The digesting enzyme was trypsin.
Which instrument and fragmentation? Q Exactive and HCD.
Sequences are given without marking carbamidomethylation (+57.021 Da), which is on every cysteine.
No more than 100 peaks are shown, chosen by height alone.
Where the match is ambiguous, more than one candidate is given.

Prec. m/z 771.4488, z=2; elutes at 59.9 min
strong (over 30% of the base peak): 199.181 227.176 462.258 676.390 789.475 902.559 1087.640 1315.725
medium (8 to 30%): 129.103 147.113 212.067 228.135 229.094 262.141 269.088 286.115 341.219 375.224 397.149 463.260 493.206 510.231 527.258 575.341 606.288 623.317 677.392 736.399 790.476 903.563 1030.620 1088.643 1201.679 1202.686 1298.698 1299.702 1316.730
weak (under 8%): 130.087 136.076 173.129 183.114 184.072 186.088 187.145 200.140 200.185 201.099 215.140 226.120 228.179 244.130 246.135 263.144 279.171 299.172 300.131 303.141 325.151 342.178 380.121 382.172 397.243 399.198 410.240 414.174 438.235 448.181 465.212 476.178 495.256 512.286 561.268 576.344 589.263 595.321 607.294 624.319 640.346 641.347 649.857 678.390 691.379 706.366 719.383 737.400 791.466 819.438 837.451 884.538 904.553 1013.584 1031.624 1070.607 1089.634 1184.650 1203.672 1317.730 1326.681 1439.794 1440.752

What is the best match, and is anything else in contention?
ILNNGQLLTLSLDK (confidence 99%)

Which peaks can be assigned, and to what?
* 199.181 = a2
* 676.390 = y6
* 789.475 = y7
* 462.258 = y4
* 227.176 = b2
* 902.559 = y8
* 1315.725 = y12
* 1087.640 = y10
* 262.141 = y2
* 903.563 = y8 isotope
* 575.341 = y5
* 1088.643 = y10 isotope
* 790.476 = y7 isotope
* 677.392 = y6 isotope
* 1201.679 = y11
* 1316.730 = y12 isotope
* 229.094 = NN internal
* 228.135 = LN internal
* 147.113 = y1
* 375.224 = y3
* 623.317 = b6-NH3
* 341.219 = b3
* 1030.620 = y9
* 1298.698 = y12-NH3
* 463.260 = y4 isotope
* 1202.686 = y11 isotope
* 129.103 = y1-H2O
* 1299.702 = y12-NH3 isotope
* 286.115 = NNG internal
* 736.399 = b7-NH3
* 200.185 = a2 isotope
* 1031.624 = y9 isotope
* 414.174 = NNGQ internal
* 576.344 = y5 isotope
* 201.099 = NN-CO internal
* 512.286 = b5
* 495.256 = b5-NH3
* 1317.730 = y12 2nd isotope
* 130.087 = y1-NH3
* 228.179 = b2 isotope
* 640.346 = b6
* 399.198 = LNNG internal
* 1013.584 = y9-NH3
* 1184.650 = y11-NH3
* 624.319 = b6-NH3 isotope
* 300.131 = NGQ internal
* 244.130 = y2-H2O
* 342.178 = LNN internal
* 678.390 = y6 2nd isotope
* 215.140 = LT internal
* 299.172 = GQL internal
* 641.347 = b6 isotope
* 187.145 = LT-CO internal
* 263.144 = y2 isotope
* 649.857 = y12-NH3++
* 737.400 = b7-NH3 isotope
* 200.140 = LN-CO internal
* 1070.607 = y10-NH3
* 186.088 = GQ internal
* 438.235 = b4-NH3

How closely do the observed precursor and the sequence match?
m/z (calc) = 771.4485; error = +0.4 ppm.